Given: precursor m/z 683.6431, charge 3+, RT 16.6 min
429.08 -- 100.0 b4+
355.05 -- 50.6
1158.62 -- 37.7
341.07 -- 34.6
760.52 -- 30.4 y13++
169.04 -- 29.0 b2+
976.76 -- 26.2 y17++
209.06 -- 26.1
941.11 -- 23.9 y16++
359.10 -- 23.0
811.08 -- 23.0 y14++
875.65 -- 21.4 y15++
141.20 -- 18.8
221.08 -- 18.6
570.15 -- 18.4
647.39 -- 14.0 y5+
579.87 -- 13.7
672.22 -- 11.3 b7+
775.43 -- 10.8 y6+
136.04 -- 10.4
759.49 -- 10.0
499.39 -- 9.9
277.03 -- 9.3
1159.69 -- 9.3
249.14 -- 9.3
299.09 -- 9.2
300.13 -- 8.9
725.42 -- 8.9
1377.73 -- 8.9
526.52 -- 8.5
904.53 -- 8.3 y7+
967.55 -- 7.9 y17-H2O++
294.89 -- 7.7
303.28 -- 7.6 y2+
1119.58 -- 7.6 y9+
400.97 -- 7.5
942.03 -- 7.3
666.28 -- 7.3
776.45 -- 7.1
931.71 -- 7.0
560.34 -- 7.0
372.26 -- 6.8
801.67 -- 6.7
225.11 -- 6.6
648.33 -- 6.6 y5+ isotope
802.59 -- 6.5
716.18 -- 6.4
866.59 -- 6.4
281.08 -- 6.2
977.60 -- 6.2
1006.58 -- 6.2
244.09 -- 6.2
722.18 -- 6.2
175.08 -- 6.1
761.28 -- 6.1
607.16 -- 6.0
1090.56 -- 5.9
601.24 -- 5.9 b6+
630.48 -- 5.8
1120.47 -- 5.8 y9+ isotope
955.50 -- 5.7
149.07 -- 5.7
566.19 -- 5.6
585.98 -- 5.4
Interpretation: PAMETAAEENTEQSQERK
How sure: very high, 99%
Not ruled out: none in contention
Modified residues: none | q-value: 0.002 | Protein's organism: Mus musculus | Residues the ladder does not order: N10-T11, S14-E16, R17-K18

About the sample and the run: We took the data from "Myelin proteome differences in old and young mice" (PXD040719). Source organism: Mus musculus. The sample: strain: C57BL/6J; material: sciatic nerve myelin fraction (pooled nerves); extract: myelin isolated by sucrose gradient ultracentrifugation. The proteins underwent trypsin digestion. Instrument: Orbitrap Fusion Lumos; fragmentation: HCD. The fragment scans are low resolution (about ±0.5 m/z).